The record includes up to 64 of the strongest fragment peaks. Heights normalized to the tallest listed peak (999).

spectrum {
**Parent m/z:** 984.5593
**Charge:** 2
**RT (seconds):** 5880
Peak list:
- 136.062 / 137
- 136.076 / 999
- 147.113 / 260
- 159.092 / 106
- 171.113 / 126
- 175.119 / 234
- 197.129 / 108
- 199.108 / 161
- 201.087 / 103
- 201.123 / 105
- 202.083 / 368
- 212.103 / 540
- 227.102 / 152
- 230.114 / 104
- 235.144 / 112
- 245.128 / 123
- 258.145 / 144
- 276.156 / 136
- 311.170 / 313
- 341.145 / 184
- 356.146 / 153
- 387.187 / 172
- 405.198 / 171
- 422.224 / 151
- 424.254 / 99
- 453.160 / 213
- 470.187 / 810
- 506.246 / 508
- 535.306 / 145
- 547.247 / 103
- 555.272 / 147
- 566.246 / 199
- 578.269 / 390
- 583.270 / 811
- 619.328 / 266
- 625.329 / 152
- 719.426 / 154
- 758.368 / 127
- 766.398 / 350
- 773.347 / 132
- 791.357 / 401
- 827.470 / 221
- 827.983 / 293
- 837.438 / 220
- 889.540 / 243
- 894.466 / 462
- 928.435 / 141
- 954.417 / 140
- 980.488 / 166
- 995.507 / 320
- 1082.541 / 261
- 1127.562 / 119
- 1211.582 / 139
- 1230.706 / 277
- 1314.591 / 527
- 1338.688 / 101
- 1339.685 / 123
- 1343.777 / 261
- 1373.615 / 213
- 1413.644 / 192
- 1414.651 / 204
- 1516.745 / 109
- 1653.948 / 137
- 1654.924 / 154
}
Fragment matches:
  147.11 y1
  422.22 y4
  535.31 y5
  719.43 y7
  889.54 y9
  1230.71 y12
  1343.78 y13
  1653.95 y16
  827.47 y16(2+)
  202.08 b2
  625.33 b6
  405.20 y4-NH3
Candidate: SNLPNVLNNLGIAILSTSK
Confidence: confident
Molecular formula: C86H150N24O28
Protein match: 30S ribosomal protein S8 (rps8, D1J739)
Neutral mass: 1967.104 Da
Order not shown by the fragments: S1-N2, P4-V6, N8-L10, G11-I12, A13-I14, S16-S18

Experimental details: The specimen is from Ectocarpus siliculosus. The sample: strain: Ec32; material: histones from isolated nuclei; extract: acid-extracted histones, SDS-PAGE gel band, protease digest. Digestion of the proteins employed trypsin. Fragmentation by HCD; spectra measured on Q Exactive HF-X.